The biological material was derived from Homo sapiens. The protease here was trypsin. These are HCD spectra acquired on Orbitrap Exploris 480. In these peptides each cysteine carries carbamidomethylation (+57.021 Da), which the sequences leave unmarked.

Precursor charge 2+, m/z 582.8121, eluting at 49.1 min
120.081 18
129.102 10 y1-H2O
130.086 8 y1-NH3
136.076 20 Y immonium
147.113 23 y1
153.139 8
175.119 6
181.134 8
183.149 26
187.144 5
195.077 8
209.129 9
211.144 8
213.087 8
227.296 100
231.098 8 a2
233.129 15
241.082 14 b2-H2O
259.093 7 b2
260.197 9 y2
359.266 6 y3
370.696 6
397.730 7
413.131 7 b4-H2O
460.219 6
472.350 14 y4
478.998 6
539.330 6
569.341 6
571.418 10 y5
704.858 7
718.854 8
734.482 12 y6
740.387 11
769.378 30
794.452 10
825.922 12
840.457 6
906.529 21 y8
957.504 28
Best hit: EEGDYVLVLK
Confidence: very strong, 99%
Mods: none
Mass error: +1.9 ppm
Explained intensity: 32%
Backbone bonds with an ion: 7 of 9
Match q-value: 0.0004
From protein: Malectin (MLEC, Q14165)
Protein positions: 117-126
Measured neutral mass: 1163.610 Da
Stretches of unproven order: G3-D4